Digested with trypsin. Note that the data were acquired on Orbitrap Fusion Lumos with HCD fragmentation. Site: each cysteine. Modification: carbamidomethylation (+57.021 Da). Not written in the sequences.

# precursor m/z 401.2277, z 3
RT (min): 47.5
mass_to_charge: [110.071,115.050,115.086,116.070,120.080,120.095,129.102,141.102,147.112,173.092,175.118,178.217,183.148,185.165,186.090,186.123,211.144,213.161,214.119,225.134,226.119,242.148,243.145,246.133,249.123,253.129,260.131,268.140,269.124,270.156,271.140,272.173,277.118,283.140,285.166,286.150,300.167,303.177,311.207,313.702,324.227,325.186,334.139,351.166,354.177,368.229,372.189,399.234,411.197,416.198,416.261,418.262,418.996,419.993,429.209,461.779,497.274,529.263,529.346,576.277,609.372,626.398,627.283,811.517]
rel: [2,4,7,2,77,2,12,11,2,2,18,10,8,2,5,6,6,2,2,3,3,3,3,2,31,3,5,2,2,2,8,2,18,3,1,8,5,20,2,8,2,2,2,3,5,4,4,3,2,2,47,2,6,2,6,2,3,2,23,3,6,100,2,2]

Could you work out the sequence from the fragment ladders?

At charge 3+, a precursor m/z of 401.2277 gives a neutral mass of 1200.661 Da.

y series, C-terminal end first, starting from the mass of water plus a proton (19.018):
y1 175.118: +156.100 = R
y2 303.177: +128.059 = Q
y3 416.261: +113.084 = L/I
y4 529.346: +113.085 = L/I
y5 626.398: +97.052 = P
How far from the last y ion to MH+? 575.27 = a gap, not read here

In the b series, reading runs from the N-terminus and begins at a proton (1.007):
b2 277.118: +276.111 = possibly E + F (order not shown)
b3 334.139: +57.021 = G
b 576.277: +242.138 = possibly E + L/I, or K + N (order not shown)

Reading, N- to C-terminus: {276.111}G{242.138}PLLQR (unresolved stretches are given as masses). L is written for L/I.

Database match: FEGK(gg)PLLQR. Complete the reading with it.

The gap of 276.111 is FE, calculated 276.111.
The gap of 242.138 is K(gg), calculated 242.138.
Whole peptide: calculated 1200.662 Da, measured 1200.661.

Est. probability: 99%
Labelled peaks: y1 at 175.118; y2 at 303.177; y3 at 416.261; y4 at 529.346; y5 at 626.398; y5^2 at 313.702; b2 at 277.118; b3 at 334.139; b4 at 576.277; y2-H2O at 285.166; y2-NH3 at 286.150; y3-NH3 at 399.234; y5-NH3 at 609.372; a2 at 249.123; internal PL-CO at 183.148; internal PL at 211.144; internal LQ at 242.148; internal GK(gg)-CO at 272.173; internal GK(gg) at 300.167; internal PLL at 324.227; internal EGK(gg)-H2O at 411.197; internal EGK(gg) at 429.209; imm F at 120.080